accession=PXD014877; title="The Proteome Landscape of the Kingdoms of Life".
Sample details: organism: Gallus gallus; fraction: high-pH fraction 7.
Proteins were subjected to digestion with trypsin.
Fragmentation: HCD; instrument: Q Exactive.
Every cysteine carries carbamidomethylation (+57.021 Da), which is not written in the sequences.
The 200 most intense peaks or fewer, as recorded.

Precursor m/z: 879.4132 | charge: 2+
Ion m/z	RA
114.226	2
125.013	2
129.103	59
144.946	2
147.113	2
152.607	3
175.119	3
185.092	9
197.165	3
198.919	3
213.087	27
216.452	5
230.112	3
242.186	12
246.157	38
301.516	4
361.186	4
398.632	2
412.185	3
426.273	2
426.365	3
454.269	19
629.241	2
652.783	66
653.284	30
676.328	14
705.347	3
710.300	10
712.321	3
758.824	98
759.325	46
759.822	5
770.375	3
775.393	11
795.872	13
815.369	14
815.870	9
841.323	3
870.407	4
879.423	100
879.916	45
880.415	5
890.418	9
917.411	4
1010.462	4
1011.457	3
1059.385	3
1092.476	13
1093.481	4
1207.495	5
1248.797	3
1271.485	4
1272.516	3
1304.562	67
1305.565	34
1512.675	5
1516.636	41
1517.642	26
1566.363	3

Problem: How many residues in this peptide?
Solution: Residues: 16.

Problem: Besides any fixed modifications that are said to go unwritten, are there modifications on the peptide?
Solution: No reportable modification.

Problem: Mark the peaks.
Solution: y14^2 = 758.824, y12 = 1304.562, y12^2 = 652.783, y14^2 M+1 = 759.325, y14 = 1516.636, y2 = 246.157, y12 M+1 = 1305.565, y12^2 M+1 = 653.284, int(PD) = 213.087, y14 M+1 = 1517.642, b4 = 454.269, y15^2 = 815.369, y6 = 676.328, y10 = 1092.476, b2 = 242.186, y7 = 775.393, y13^2 = 710.300, int(PD-28) = 185.092, y8 = 890.418, y15^2 M+1 = 815.870, y11 = 1207.495, y14^2 M+2 = 759.822, b14 = 1512.675, precursor-18^2 = 870.407, y10 M+1 = 1093.481, y3 = 361.186, y1 = 175.119, int(PDSDDV) = 629.241, a4 = 426.273

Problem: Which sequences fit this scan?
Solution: KIPDPDSDDVSEVDAR
Match probability: 0.99
Alternative assignments: none in contention

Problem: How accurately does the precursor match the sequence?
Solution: The m/z should be 879.4130 in theory, so the error is +0.2 ppm.

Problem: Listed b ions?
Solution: b2, b4 and b14.

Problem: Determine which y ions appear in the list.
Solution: y1, y2, y3, y6, y7, y8, y10, y11, y12, y13, y14 and y15.